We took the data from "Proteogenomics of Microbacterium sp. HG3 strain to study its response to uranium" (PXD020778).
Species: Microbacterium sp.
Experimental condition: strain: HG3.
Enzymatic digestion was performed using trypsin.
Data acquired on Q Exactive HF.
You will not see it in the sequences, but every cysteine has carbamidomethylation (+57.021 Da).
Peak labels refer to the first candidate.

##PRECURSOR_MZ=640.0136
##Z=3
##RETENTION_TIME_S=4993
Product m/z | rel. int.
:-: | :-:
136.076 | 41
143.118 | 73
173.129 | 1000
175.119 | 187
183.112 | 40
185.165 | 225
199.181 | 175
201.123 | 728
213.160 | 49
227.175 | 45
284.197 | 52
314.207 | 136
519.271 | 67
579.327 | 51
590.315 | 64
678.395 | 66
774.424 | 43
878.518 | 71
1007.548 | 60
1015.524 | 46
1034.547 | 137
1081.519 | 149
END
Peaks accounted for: 175.119: y1 +R; 519.271: y5; 590.315: y6 +A; 774.424: y8 +AI; 1034.547: y10 +PY; 201.123: b2 +SL; 314.207: b3 +L; 183.112: b2-H2O; 173.129: a2; 199.181: int LL-CO; 227.175: int LL; 136.076: imm Y
ID: SLLLDDARPYAIAAAAMR
Probability correct: 0.90
Mods: none | Theoretical neutral mass: 1917.0142 Da | Matched intensity: 76% | Bond coverage: 7 of 17 | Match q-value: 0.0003 | Measured neutral mass: 1917.019 Da | Order taken from the database: S1-L2, L4-R8, P9-Y10, A11-I12, A14-M17